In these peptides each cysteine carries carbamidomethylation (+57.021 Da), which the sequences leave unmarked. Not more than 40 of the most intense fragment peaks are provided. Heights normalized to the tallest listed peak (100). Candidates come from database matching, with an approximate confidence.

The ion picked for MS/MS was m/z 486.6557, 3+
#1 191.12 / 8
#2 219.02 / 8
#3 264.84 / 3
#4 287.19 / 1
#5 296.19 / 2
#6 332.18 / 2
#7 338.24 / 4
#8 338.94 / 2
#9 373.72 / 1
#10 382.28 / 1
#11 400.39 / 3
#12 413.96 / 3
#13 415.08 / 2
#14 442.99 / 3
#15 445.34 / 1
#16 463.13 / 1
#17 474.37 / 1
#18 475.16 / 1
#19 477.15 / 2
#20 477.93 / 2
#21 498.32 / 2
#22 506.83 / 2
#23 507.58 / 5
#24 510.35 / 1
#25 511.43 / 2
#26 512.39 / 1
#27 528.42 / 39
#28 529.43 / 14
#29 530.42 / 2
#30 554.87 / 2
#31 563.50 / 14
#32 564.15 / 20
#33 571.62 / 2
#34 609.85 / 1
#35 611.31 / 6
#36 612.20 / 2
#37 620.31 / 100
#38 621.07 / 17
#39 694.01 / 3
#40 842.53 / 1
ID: AFLIEEQK[Label:2H(4)]IVK[Label:2H(4)]K[Label:2H(4)]
Estimated confidence: 0.99
Modifications: a SILAC label on K8, a SILAC label on K11 and a SILAC label on K12; Molecular formula: C68H104[2H]12N16O18; Monoisotopic mass: 1456.9407 Da; Error: +3.1 ppm; Matched intensity: 53%; Backbone bonds with an ion: 5 of 11; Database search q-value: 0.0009; Precursor neutral mass: 1456.945 Da; Order not shown by the fragments: E6-K12
What each peak is: 620.31 -> y10++; 564.15 -> y9++; 219.02 -> b2; 191.12 -> a2; 507.58 -> y8++; 694.01 -> y11++; 442.99 -> y7++; 498.32 -> y8-H2O++; 554.87 -> y9-H2O++; 332.18 -> b3

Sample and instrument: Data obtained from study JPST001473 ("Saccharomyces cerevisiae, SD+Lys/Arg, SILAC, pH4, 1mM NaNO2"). Origin (species): Saccharomyces cerevisiae. Sample details: material: whole cells; medium: SD medium pH 4.0 with arginine and lysine; time: 1 h; extract: SDS-PAGE gel slice, trypsin digest; silac mix: light untreated control and heavy 1 mM NaNO2. enzyme=trypsin. Spectra from LTQ Orbitrap, fragmentation method CID. Expect fragment mass errors of up to 0.5 m/z.